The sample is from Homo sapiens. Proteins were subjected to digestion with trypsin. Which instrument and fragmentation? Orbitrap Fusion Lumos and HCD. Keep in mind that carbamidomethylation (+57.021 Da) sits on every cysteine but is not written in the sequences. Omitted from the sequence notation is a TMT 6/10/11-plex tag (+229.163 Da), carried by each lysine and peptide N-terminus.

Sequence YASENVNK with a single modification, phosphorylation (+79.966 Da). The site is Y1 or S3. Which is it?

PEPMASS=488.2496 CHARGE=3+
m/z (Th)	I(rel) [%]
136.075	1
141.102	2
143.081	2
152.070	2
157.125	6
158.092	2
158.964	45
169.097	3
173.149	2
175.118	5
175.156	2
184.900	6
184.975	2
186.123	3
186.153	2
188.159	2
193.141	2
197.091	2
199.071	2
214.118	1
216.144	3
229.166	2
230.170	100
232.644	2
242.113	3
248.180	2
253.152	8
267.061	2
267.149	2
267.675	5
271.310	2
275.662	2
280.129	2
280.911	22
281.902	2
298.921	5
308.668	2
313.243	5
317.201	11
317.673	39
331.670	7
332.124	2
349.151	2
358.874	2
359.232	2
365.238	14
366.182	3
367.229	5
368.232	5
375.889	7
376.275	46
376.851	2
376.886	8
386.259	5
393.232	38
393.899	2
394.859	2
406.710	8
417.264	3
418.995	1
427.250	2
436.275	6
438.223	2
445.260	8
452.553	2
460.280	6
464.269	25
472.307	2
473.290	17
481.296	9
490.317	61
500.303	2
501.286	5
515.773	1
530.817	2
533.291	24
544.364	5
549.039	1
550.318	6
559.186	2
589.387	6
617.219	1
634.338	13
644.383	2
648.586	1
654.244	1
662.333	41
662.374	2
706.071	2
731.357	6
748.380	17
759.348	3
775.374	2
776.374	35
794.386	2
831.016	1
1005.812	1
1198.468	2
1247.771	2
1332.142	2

The fragment evidence, b1 at 393.232 and b2 at 464.269, agrees with S3 but not with Y1. Answer: S3 (YAS[+79.9663]ENVNK).

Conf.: confident, 99%
Annotation: 376.275 = y1, 490.317 = y2, 589.387 = y3, 393.232 = b1, 464.269 = b2, 472.307 = y2-H2O, 473.290 = y2-NH3, 533.291 = b3-H3PO4, 662.333 = b4-H3PO4, 776.374 = b5-H3PO4, 365.238 = a1, 436.275 = a2, 136.075 = imm Y, 230.170 = intact tag